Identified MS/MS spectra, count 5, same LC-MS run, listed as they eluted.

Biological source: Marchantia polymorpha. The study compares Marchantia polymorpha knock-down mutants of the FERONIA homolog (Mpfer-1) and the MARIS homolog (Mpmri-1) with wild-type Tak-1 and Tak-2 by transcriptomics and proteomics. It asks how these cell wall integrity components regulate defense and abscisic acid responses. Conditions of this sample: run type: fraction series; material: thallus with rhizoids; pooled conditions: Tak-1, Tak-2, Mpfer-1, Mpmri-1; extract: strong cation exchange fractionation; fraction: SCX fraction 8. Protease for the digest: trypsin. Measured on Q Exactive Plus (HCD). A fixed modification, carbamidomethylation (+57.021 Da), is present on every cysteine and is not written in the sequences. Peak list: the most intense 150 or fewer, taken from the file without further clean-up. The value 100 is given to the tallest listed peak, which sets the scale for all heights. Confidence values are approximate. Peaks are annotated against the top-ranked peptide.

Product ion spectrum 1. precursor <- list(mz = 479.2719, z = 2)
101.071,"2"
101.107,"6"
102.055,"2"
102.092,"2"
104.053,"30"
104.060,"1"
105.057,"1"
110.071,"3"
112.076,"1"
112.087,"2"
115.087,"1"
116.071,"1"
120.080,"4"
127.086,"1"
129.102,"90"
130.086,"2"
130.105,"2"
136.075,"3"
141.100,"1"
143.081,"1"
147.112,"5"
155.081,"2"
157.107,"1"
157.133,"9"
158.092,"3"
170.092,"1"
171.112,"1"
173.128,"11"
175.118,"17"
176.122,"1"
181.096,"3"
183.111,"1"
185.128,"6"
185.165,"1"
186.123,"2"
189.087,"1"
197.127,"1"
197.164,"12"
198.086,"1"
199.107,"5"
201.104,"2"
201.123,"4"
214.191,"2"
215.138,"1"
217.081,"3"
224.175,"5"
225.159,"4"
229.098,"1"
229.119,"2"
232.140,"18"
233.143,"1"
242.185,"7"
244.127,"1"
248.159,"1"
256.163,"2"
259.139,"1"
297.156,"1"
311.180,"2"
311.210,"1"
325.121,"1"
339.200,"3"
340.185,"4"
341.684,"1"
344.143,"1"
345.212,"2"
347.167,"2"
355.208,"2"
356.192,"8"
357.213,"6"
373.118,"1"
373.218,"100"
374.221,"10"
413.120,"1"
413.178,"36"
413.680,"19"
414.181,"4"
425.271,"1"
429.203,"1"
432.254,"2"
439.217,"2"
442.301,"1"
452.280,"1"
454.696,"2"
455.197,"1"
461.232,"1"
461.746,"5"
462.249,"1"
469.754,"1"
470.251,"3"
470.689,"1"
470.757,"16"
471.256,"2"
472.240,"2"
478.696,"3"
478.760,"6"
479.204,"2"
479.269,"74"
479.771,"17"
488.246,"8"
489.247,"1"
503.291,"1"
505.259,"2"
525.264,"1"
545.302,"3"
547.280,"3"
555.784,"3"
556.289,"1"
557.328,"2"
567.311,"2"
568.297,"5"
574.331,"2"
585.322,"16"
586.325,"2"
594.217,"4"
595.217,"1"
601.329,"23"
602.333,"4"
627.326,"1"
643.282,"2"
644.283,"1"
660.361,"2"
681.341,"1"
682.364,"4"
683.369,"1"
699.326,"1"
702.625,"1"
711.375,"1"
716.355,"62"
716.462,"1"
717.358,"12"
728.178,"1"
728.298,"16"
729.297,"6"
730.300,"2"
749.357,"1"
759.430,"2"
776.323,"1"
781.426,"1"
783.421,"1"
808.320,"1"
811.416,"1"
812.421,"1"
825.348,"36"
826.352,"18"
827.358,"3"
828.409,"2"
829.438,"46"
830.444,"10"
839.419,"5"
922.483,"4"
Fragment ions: y_1 175.118; y_3 373.218; y_4 488.246; y_5 601.329; y_6 716.355; y_7 829.438; b_2 242.185; b_3 357.213; b_5 585.322; b_7 783.421; y_1-18 157.107; y_1-17 158.092; y_2-17 259.139; y_3-18 355.208; y_3-17 356.192; y_6-17 699.326; b_2-18 224.175; b_2-17 225.159; b_3-18 339.200; b_3-17 340.185; b_5-18 567.311; b_5-17 568.297; a_1 101.107; a_2 214.191; a_5 557.328; p-17^2 470.757; p^2 479.269; int. PT-28 171.112; int. PT-18 181.096; int. PT 199.107; int. LD-28 201.123; int. LD 229.119; int. DLD 344.143; imm. R-17 112.087; y_1+i 176.122; y_3+i 374.221; p-17^2+i 471.256; p^2+i 479.771; y_4+i 489.247; b_5+i 586.325; y_5+i 602.333; y_6+i 717.358; y_7+i 830.444
ID: KLDLDPTR
Confidence in the match: 0.99
Mass error: +0.2 ppm
Further peaks fit a co-eluting peptide: ALAATGGNVHAAVER, charge 3, m/z 479.59; its peaks: b_2 185.128; b_3 256.163; y_5 545.302; y_6 682.364; y_7 781.426

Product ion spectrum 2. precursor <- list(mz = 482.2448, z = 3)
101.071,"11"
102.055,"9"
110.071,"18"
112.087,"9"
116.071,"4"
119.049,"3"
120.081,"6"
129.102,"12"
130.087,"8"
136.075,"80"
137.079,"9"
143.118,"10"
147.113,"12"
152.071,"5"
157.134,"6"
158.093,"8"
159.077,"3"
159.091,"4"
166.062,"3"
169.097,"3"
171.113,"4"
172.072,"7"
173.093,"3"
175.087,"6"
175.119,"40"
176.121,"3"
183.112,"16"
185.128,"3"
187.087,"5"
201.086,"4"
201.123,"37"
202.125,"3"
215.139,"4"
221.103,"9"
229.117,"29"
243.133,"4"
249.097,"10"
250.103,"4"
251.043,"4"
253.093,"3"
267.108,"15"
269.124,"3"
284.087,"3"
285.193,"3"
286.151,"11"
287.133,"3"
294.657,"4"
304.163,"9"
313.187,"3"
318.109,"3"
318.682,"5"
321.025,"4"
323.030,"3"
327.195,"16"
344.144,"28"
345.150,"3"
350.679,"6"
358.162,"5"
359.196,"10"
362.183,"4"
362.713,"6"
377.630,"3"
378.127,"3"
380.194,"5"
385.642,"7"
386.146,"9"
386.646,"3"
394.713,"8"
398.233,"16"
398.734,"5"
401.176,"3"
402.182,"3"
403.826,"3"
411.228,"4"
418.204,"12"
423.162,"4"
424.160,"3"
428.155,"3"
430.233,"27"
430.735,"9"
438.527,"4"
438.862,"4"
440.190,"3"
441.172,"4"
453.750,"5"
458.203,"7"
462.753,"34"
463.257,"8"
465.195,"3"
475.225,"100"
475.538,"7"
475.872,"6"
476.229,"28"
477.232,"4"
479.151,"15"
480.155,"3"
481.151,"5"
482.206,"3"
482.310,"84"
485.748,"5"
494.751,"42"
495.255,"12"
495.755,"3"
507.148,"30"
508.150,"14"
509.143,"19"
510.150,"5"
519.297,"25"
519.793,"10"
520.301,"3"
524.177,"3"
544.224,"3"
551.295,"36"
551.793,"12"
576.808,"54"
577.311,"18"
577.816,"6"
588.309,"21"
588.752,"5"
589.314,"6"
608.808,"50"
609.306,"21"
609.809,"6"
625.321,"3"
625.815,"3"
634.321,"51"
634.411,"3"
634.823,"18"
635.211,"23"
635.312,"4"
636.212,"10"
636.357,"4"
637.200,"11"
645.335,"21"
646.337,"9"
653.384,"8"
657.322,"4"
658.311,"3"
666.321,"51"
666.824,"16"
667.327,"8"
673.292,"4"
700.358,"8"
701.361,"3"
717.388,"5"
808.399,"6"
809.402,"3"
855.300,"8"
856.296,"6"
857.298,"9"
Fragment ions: y_1 175.119; y_6 717.388; y_6^2 359.196; y_7^2 394.713; y_8^2 430.233; y_9^2 494.751; y_10^2 551.295; y_11^2 608.808; y_12^2 666.321; b_2 229.117; b_3 344.144; y_1-17 158.093; y_6-64 653.384; y_6-17 700.358; y_6-64^2 327.195; y_6-17^2 350.679; y_7-64^2 362.713; y_8-64^2 398.233; y_9-64^2 462.753; y_9-18^2 485.748; y_10-64^2 519.297; y_11-64^2 576.808; y_12-64^2 634.321; y_12-18^2 657.322; a_2 201.123; int. DLE 358.162; imm. E 102.055; imm. R-17 112.087; y_1+i 176.121; a_2+i 202.125; b_3+i 345.150; y_8-64^2+i 398.734; y_8^2+i 430.735; y_9-64^2+i 463.257; y_9^2+i 495.255; y_9^2+2i 495.755; y_10^2+i 551.793; y_11-64^2+i 577.311; y_11-64^2+2i 577.816; y_11^2+i 609.306; y_11^2+2i 609.809; y_12-64^2+i 634.823; y_12^2+i 666.824; y_12^2+2i 667.327; y_6-17+i 701.361
ID: LDDLEAAPAAM(ox)RR
Confidence in the match: 0.99
Mass error: -1.0 ppm
Protein match: phosphoenolpyruvate carboxylase (AXG93_2442s1010, A0A176VE82)

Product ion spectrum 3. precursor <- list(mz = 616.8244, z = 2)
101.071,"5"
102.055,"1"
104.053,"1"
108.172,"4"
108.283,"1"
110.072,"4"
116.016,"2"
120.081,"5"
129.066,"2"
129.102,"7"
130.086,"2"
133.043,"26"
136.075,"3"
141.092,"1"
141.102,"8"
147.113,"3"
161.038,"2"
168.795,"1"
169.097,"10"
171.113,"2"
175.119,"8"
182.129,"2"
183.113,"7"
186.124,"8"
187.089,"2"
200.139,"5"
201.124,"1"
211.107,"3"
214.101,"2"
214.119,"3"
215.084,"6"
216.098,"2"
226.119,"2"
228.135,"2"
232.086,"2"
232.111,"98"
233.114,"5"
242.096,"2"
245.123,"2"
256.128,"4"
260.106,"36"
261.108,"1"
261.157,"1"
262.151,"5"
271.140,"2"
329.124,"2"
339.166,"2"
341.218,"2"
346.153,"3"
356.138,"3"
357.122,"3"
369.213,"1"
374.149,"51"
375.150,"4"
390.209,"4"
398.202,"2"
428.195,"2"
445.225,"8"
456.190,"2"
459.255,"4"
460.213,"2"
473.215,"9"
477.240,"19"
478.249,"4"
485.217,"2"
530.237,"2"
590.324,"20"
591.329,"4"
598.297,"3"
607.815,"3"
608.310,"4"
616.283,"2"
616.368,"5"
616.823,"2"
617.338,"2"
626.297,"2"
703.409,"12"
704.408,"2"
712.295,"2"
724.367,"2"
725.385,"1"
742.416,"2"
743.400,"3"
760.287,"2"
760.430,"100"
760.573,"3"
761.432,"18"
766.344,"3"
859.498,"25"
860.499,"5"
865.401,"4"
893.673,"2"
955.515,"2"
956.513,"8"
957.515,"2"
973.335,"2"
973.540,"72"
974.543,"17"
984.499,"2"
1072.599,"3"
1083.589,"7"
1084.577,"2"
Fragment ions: y_1 175.119; y_2 262.151; y_3 390.209; y_4 477.240; y_5 590.324; y_6 703.409; y_7 760.430; y_8 859.498; y_9 973.540; y_10 1072.599; b_2 260.106; b_3 374.149; b_4 473.215; b_5 530.237; y_2-17 245.123; y_4-17 460.213; y_7-18 742.416; y_7-17 743.400; y_9-17 956.513; b_2-18 242.096; b_3-18 356.138; b_3-17 357.122; b_4-17 456.190; b_6-17 626.297; a_1 133.043; a_2 232.111; a_3 346.153; a_4 445.225; p-18^2 607.815; p-17^2 608.310; p^2 616.823; int. GL 171.113; int. LS-18 183.113; int. VN-28 186.124; int. LS 201.124; int. VN 214.119; int. SQ 216.098; int. NVG 271.140; imm. Q 101.071; a_2+i 233.114; b_2+i 261.108; b_3+i 375.150; y_5+i 591.329; y_6+i 704.408; y_7+i 761.432; y_8+i 860.499; y_9-17+i 957.515; y_9+i 974.543
ID: CVNVGLLSQSR
Confidence in the match: 0.99
Mass error: -0.0 ppm
Protein match: Uncharacterized protein (AXG93_673s1050, A0A176WI98)

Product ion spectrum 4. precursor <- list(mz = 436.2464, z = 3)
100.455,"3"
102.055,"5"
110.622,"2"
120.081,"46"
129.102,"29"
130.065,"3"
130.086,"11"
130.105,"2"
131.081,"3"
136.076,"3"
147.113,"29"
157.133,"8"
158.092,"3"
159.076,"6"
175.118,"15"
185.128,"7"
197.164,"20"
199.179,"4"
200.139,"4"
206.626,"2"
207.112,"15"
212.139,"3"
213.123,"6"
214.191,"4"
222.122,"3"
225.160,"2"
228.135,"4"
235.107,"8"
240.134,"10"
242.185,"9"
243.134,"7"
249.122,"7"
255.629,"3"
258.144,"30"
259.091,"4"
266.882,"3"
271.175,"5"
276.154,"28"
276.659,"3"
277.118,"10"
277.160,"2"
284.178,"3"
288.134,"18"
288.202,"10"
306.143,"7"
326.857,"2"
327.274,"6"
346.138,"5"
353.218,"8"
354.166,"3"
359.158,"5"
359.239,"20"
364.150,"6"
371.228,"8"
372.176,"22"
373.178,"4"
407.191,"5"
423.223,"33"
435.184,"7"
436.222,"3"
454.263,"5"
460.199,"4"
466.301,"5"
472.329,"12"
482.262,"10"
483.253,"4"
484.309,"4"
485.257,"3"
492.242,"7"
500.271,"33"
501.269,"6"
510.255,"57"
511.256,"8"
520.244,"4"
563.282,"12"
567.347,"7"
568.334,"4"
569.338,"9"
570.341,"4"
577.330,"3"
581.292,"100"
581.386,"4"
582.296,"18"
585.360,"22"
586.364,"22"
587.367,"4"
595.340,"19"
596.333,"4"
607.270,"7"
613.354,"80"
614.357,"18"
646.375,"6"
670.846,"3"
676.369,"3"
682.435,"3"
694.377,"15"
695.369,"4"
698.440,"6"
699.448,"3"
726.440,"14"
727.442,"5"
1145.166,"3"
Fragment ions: y_1 147.113; y_2 276.154; y_3 423.223; y_4 510.255; y_4^2 255.629; y_5 581.292; y_6 694.377; b_2 242.185; b_3 371.228; b_4 500.271; b_5 613.354; b_6 726.440; y_1-18 129.102; y_1-17 130.086; y_2-18 258.144; y_4-18 492.242; y_5-18 563.282; y_6-18 676.369; b_2-17 225.160; b_3-18 353.218; b_4-18 482.262; b_5-18 595.340; b_5-17 596.333; a_2 214.191; a_5 585.360; a_6 698.440; int. AS-28 131.081; int. LA-28 157.133; int. AS 159.076; int. LA 185.128; int. SF-28 207.112; int. SF 235.107; int. LE 243.134; int. FE-28 249.122; int. EE 259.091; int. FE 277.118; int. ASF-18 288.134; int. ASF 306.143; int. SFE-18 346.138; int. LEE-18 354.166; int. SFE 364.150; int. LEE 372.176; int. ASFE 435.184; int. LEEL 485.257; imm. E 102.055; imm. F 120.081; y_1-18+i 130.105; y_2+i 277.160; int. LEE+i 373.178; b_4+i 501.269; y_4+i 511.256; y_5+i 582.296; b_5+i 614.357; a_6+i 699.448; b_6+i 727.442
ID: KLEELLASFEK
Confidence in the match: 0.99
Mass error: -0.5 ppm

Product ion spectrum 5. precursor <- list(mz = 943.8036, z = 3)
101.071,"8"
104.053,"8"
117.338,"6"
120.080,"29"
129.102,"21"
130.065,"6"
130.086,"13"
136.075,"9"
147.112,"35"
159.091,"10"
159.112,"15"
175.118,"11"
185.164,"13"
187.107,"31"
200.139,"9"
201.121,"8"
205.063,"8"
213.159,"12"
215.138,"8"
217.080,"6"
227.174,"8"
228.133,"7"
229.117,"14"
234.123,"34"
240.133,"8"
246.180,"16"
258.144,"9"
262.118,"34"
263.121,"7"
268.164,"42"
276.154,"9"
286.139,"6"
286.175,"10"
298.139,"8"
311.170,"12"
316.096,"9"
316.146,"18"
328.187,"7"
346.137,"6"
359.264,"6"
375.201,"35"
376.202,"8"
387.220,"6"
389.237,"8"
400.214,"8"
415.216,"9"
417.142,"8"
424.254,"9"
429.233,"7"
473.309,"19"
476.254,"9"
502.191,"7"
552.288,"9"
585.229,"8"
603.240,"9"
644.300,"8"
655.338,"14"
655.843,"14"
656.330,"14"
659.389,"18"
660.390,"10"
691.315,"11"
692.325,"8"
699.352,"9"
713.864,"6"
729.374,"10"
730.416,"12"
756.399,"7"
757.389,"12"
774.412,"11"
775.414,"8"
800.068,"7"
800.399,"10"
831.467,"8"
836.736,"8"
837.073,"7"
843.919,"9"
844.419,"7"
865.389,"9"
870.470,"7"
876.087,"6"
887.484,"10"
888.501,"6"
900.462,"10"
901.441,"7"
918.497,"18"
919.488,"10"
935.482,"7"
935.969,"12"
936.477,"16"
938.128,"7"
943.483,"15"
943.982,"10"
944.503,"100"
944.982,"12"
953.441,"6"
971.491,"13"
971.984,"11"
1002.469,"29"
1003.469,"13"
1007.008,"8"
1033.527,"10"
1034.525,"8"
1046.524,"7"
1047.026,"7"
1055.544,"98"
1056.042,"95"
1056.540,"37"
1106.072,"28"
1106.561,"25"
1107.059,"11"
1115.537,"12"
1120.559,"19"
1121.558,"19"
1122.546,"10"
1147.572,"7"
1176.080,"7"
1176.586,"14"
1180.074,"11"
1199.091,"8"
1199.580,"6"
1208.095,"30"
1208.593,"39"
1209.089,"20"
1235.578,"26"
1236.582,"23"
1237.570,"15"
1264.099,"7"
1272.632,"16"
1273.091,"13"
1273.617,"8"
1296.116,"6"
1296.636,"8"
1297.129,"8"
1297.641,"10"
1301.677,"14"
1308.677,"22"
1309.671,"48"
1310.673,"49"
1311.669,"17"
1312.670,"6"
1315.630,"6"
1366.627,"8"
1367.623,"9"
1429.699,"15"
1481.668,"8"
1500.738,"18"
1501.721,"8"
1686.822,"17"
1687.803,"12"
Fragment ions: y_1 147.112; y_2 276.154; y_3 389.237; y_7 865.389; y_8 1002.469; y_9 1115.537; y_11 1315.630; y_12 1429.699; y_13 1500.738; y_15 1686.822; y_15^2 843.919; y_16^2 900.462; y_17^2 935.969; y_18^2 971.491; y_19^2 1007.008; y_20^2 1055.544; y_21^2 1106.072; y_23^2 1208.095; y_24^2 1272.632; b_2 187.107; b_3 286.175; b_4 415.216; y_1-18 129.102; y_1-17 130.086; y_2-18 258.144; y_20-18^2 1046.524; y_23-18^2 1199.091; y_24-17^2 1264.099; b_3-18 268.164; a_2 159.112; a_4 387.220; p-17^3 938.128; int. PAA 240.133; int. VEG 286.139; int. SVE-18 298.139; int. PAAA 311.170; int. SVE 316.146; int. PAAAL 424.254; imm. M 104.053; y_15^2+i 844.419; y_17^2+i 936.477; y_18^2+i 971.984; y_8+i 1003.469; y_20-18^2+i 1047.026; y_20^2+i 1056.042; y_20^2+2i 1056.540; y_23^2+i 1208.593; y_23^2+2i 1209.089
ID: VSVEGM(ox)TPAAALSVANSILHESEMLEK
Confidence in the match: 0.99
Mass error: -1.6 ppm
Protein match: RCK N-terminal domain-containing protein (MARPO_0055s0072, A0A2R6WVD4)